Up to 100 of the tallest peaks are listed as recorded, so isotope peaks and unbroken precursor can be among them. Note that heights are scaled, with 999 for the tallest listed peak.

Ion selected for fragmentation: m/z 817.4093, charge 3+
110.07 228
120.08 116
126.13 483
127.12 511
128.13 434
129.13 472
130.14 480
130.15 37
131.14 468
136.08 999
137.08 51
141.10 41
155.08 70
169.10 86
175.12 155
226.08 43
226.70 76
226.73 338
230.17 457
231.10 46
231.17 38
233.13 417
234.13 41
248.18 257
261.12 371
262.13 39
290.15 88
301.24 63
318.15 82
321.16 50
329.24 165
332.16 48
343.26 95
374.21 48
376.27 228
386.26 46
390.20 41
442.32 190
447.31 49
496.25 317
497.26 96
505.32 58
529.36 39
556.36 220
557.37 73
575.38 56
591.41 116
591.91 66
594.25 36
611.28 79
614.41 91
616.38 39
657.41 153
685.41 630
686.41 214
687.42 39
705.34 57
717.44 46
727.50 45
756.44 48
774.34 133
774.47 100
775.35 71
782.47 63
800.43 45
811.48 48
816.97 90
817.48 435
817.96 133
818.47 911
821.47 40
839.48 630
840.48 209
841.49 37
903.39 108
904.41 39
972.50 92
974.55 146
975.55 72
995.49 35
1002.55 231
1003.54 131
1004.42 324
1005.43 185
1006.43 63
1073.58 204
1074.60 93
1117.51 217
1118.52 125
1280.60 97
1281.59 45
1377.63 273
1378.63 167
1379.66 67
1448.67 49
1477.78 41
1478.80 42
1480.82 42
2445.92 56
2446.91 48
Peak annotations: 175.12 = y1, 496.25 = y4, 611.28 = y5, 774.34 = y6, 903.39 = y7, 1004.42 = y8, 1117.51 = y9, 1280.60 = y10, 1377.63 = y11, 1448.67 = y12, 329.24 = b1, 442.32 = b2, 556.36 = b3, 685.41 = b4, 782.47 = b5, 839.48 = b6, 1002.55 = b7, 1073.58 = b8, 321.16 = y2-NH3, 594.25 = y5-NH3, 821.47 = b6-H2O, 301.24 = a1, 657.41 = a4, 811.48 = a6, 974.55 = a7, 141.10 = internal-AP-CO, 155.08 = internal-PG, 169.10 = internal-AP, 231.10 = internal-TE, 233.13 = internal-PY-CO, 261.12 = internal-PY, 318.15 = internal-PGY, 332.16 = internal-YAP, 374.21 = internal-PYI, 136.08 = immonium Y, 230.17 = intact tag, 126.13 = tag reporter, 127.12 = tag reporter, 128.13 = tag reporter, 129.13 = tag reporter, 130.14 = tag reporter, 131.14 = tag reporter, 137.08 = immonium Y 13C, 231.17 = intact tag 13C, 234.13 = internal-PY-CO 13C, 262.13 = internal-PY 13C, 497.26 = y4 13C, 557.37 = b3 13C, 686.41 = b4 13C, 687.42 = b4 13C2, 775.35 = y6 13C, 840.48 = b6 13C, 841.49 = b6 13C2, 904.41 = y7 13C, 975.55 = a7 13C, 1003.54 = b7 13C, 1005.43 = y8 13C, 1006.43 = y8 13C2, 1074.60 = b8 13C, 1118.52 = y9 13C, 1281.59 = y10 13C, 1378.63 = y11 13C
Putative peptide: [+229.1629]-VLNEPGYAPYITEYDASYR (very likely)
Modifications: a TMT 6/10/11-plex tag on the N-terminus | Precursor mass error: +2.3 ppm | Intensity explained: 73% | Bond coverage: 16 of 18 | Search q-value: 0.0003

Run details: The sample under study is from Arabidopsis thaliana. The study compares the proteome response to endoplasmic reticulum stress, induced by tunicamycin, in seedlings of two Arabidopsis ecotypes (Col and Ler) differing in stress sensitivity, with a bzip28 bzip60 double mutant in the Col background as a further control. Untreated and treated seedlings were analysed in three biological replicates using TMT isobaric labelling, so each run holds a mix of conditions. The sample: material: whole seedlings. Digestion of the proteins employed trypsin. MS instrument: Q Exactive | fragmentation: HCD.